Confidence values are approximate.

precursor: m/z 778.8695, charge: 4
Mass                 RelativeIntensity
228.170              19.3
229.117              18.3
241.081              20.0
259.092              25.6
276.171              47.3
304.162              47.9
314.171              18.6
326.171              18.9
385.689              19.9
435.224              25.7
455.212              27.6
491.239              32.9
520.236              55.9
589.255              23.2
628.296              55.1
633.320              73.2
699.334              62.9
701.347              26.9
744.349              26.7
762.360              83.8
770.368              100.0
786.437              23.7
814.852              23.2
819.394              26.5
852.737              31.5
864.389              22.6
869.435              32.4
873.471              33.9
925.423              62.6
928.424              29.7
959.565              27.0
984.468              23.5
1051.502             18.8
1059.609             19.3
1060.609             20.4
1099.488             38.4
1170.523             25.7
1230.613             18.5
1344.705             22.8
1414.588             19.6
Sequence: LAEENPDIEFVKVDVDEADDVAAHC(+57.02)GVR, probability 0.99
Monoisotopic mass: 3111.4455 Da
Cleavages seen: 16 of 27
Protein's organism: Phaeodactylum tricornutum
Neutral mass: 3111.449 Da
Peak labels: {"y7": 770.37, "y6": 699.33, "y5": 628.30, "y10": 1099.49, "y4": 491.24, "y8": 869.44, "y23+++": 852.74, "y17++": 928.42, "internal-PDIE": 455.21, "internal-PDIEFV": 701.35, "y20+++": 744.35, "y11": 1170.52, "y8++": 435.22, "internal-EE": 259.09, "y9": 984.47, "y15++": 814.85, "y16++": 864.39, "internal-EE-H2O": 241.08, "y7++": 385.69, "y13": 1414.59, "internal-VK": 228.17, "internal-PDI": 326.17, "y19++": 1051.50, "b3": 314.17, "internal-DI": 229.12}

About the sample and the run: The sample material stems from Phaeodactylum tricornutum. Recorded for this sample: material: cells. The enzyme used for digestion was trypsin. Tandem mass spectra were obtained on Q Exactive Plus.